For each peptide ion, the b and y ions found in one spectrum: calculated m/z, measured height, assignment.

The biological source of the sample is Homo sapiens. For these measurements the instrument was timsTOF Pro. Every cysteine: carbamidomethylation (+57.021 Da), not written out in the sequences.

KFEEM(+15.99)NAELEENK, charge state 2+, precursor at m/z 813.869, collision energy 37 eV
BEGIN PEAKS
261.156, 519 "y_2"
390.198, 911 "y_3"
405.213, 721 "b_3"
519.241, 721 "y_4"
534.256, 999 "b_4"
632.325, 557 "y_5"
832.405, 784 "y_7"
866.371, 746 "b_7"
946.448, 708 "y_8"
1093.483, 291 "y_9"
1108.498, 632 "b_9"
1237.541, 392 "b_10"
1351.568, 126 "y_11"
1366.583, 177 "b_11"
END PEAKS

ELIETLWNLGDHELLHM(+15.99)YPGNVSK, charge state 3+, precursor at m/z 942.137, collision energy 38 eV
BEGIN PEAKS
234.145, 256 "y_2"
243.134, 495 "b_2"
333.213, 645 "y_3"
356.218, 804 "b_3"
456.218, 442 "y_8 2+"
485.261, 504 "b_4"
504.278, 239 "y_5"
524.748, 495 "y_9 2+"
581.290, 663 "y_10 2+"
586.308, 97 "b_5"
601.330, 380 "y_6"
637.832, 999 "y_11 2+"
699.392, 822 "b_6"
702.353, 725 "y_12 2+"
764.394, 584 "y_7"
775.878, 486 "b_13 2+"
828.396, 309 "y_14 2+"
856.907, 866 "y_15 2+"
885.472, 97 "b_7"
911.429, 566 "y_8"
913.449, 327 "y_16 2+"
957.491, 504 "b_16 2+"
970.470, 504 "y_17 2+"
999.515, 584 "b_8"
1031.009, 424 "b_17 2+"
1048.488, 468 "y_9"
1063.510, 999 "y_18 2+"
1112.541, 495 "b_18 2+"
1112.599, 442 "b_9"
1120.052, 840 "y_19 2+"
1161.067, 88 "b_19 2+"
1161.572, 301 "y_10"
1170.576, 451 "y_20 2+"
1235.097, 433 "y_21 2+"
1246.599, 628 "b_21 2+"
1291.639, 513 "y_22 2+"
1296.134, 97 "b_22 2+"
END PEAKS

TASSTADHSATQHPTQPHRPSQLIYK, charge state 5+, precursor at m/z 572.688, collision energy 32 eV
BEGIN PEAKS
310.176, 68 "y_2"
423.260, 486 "y_3"
536.344, 246 "y_4"
571.327, 301 "y_9 2+"
619.854, 527 "y_10 2+"
664.403, 280 "y_5"
683.883, 397 "y_11 2+"
734.407, 356 "y_12 2+"
747.334, 301 "b_15 2+"
782.933, 999 "y_13 2+"
811.364, 322 "b_16 2+"
848.488, 253 "y_7"
851.463, 68 "y_14 2+"
858.359, 260 "b_9"
859.890, 240 "b_17 2+"
915.492, 342 "y_15 2+"
1001.534, 712 "y_17 2+"
1004.589, 287 "y_8"
1030.444, 137 "b_11"
1045.051, 287 "y_18 2+"
1171.093, 383 "y_20 2+"
1238.700, 260 "y_10"
END PEAKS

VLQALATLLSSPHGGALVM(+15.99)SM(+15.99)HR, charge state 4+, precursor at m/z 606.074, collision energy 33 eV
BEGIN PEAKS
213.160, 452 "b_2"
312.178, 468 "y_2"
341.218, 365 "b_3"
347.144, 539 "y_5 2+"
396.678, 999 "y_6 2+"
412.255, 698 "b_4"
459.213, 698 "y_3"
525.340, 309 "b_5"
546.245, 317 "y_4"
596.377, 587 "b_6"
614.290, 602 "y_11 2+"
662.816, 579 "y_12 2+"
693.281, 563 "y_5"
749.848, 888 "y_14 2+"
792.349, 642 "y_6"
806.390, 983 "y_15 2+"
862.932, 452 "y_16 2+"
913.456, 436 "y_17 2+"
948.975, 428 "y_18 2+"
976.470, 452 "y_8"
1005.517, 571 "y_19 2+"
1041.035, 436 "y_20 2+"
1090.513, 436 "y_10"
1324.625, 516 "y_12"
1611.773, 293 "y_15"
END PEAKS

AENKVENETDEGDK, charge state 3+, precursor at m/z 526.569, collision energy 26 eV
BEGIN PEAKS
448.204, 695 "y_4"
563.231, 521 "y_5"
664.278, 619 "y_6"
689.310, 999 "y_12 2+"
785.379, 500 "b_7"
793.321, 391 "y_7"
1036.406, 130 "y_9"
1135.475, 304 "y_10"
END PEAKS

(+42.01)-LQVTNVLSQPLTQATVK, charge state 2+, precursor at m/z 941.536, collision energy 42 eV
BEGIN PEAKS
284.160, 371 "b_2"
347.229, 121 "y_3"
383.229, 247 "b_3"
418.266, 281 "y_4"
484.277, 245 "b_4"
546.325, 199 "y_5"
598.320, 271 "b_5"
647.372, 145 "y_6"
697.388, 999 "b_6"
760.456, 133 "y_7"
810.472, 235 "b_7"
857.509, 725 "y_8"
897.504, 131 "b_8"
985.568, 138 "y_9"
1025.563, 145 "b_9"
1072.600, 252 "y_10"
1122.615, 70 "b_10"
1185.684, 170 "y_11"
1284.752, 158 "y_12"
1398.795, 85 "y_13"
1499.843, 24 "y_14"
END PEAKS

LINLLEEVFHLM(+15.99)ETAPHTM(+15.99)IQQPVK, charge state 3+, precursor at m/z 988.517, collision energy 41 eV
BEGIN PEAKS
227.175, 495 "b_2"
341.218, 407 "b_3"
454.302, 999 "b_4"
567.386, 398 "b_5"
597.819, 708 "y_10 2+"
633.337, 708 "y_11 2+"
696.429, 213 "b_6"
734.897, 592 "b_12 2+"
799.418, 446 "b_13 2+"
821.900, 446 "y_14 2+"
849.942, 320 "b_14 2+"
878.442, 659 "y_15 2+"
1020.506, 514 "y_17 2+"
1134.561, 815 "y_19 2+"
1194.630, 107 "y_10"
1199.083, 281 "y_20 2+"
1247.129, 601 "b_21 2+"
1255.625, 553 "y_21 2+"
1369.188, 747 "y_23 2+"
END PEAKS

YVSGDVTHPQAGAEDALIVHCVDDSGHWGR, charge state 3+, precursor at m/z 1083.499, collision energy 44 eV
BEGIN PEAKS
418.220, 127 "y_3"
642.304, 140 "b_13 2+"
699.332, 77 "y_6"
722.336, 88 "b_7"
769.352, 94 "y_13 2+"
799.858, 119 "b_16 2+"
814.359, 116 "y_7"
859.394, 86 "b_8"
918.926, 165 "y_16 2+"
929.386, 123 "y_8"
962.476, 66 "b_19 2+"
983.447, 57 "y_17 2+"
1028.454, 50 "y_9"
1031.005, 26 "b_20 2+"
1082.995, 252 "y_20 2+"
1084.506, 999 "b_10"
1160.555, 114 "b_22 2+"
1195.551, 101 "y_22 2+"
1275.582, 143 "b_24 2+"
1314.604, 90 "y_24 2+"
END PEAKS

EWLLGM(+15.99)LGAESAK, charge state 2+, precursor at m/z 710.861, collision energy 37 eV
BEGIN PEAKS
305.182, 359 "y_3"
316.129, 568 "b_2"
429.213, 563 "b_3"
434.225, 461 "y_4"
505.262, 675 "y_5"
542.297, 201 "b_4"
562.283, 619 "y_6"
599.319, 196 "b_5"
675.367, 653 "y_7"
746.354, 226 "b_6"
822.403, 171 "y_8"
859.438, 286 "b_7"
879.424, 999 "y_9"
987.497, 111 "b_9"
992.508, 470 "y_10"
1105.592, 320 "y_11"
1116.539, 320 "b_10"
1291.672, 175 "y_12"
END PEAKS

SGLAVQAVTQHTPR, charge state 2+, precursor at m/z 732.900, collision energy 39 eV
BEGIN PEAKS
258.145, 491 "b_3"
272.172, 525 "y_2"
329.182, 689 "b_4"
373.219, 637 "y_3"
428.250, 603 "b_5"
510.278, 396 "y_4"
627.346, 603 "b_7"
638.337, 448 "y_5"
739.385, 603 "y_6"
838.453, 612 "y_7"
909.490, 999 "y_8"
1037.549, 319 "y_9"
1092.580, 241 "b_11"
1136.617, 250 "y_10"
END PEAKS

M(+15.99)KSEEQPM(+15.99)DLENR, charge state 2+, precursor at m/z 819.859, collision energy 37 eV
BEGIN PEAKS
276.138, 644 "b_2"
289.162, 838 "y_2"
363.170, 870 "b_3"
418.204, 790 "y_3"
492.212, 983 "b_4"
531.289, 532 "y_4"
621.255, 677 "b_5"
749.313, 919 "b_6"
793.351, 822 "y_6"
890.404, 467 "y_7"
1018.462, 677 "y_8"
1350.555, 999 "b_11"
1363.579, 822 "y_11"
END PEAKS